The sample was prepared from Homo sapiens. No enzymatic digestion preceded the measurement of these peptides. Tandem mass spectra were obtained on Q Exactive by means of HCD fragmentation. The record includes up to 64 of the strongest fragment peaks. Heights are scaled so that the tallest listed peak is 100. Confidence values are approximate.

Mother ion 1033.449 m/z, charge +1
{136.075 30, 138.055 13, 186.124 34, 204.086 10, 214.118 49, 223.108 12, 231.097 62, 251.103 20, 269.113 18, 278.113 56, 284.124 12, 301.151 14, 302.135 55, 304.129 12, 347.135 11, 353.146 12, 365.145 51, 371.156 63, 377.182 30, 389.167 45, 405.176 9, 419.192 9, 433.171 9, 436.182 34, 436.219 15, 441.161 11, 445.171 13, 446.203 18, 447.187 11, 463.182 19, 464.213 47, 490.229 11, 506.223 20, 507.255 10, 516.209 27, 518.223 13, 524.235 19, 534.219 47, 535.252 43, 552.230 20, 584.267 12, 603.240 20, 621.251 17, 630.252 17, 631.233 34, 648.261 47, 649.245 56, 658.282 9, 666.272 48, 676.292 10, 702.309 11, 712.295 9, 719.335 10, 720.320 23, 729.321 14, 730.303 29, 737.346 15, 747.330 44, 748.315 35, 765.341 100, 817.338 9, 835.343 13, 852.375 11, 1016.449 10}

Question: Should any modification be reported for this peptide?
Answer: No, none.

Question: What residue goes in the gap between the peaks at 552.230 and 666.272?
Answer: The step is 114.042; asparagine (N) has residue mass 114.043 and matches it.

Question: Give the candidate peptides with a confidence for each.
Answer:
- TEASYNVSY (0.99)

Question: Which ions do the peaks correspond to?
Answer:
269.113: y2
231.097: b2
302.135: b3
389.167: b4
552.230: b5
666.272: b6
765.341: b7
852.375: b8
251.103: y2-H2O
464.213: y4-H2O
371.156: b4-H2O
534.219: b5-H2O
648.261: b6-H2O
649.245: b6-NH3
747.330: b7-H2O
748.315: b7-NH3
835.343: b8-NH3
524.235: a5
737.346: a7
186.124: NV-CO internal
214.118: NV internal
278.113: YN internal
301.151: NVS internal
347.135: SYN-H2O internal
365.145: SYN internal
377.182: YNV internal
436.182: ASYN internal
136.075: immonium Y

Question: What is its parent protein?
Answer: Zinc finger BED domain-containing protein 5 (ZBED5, Q49AG3), residues 194 to 202.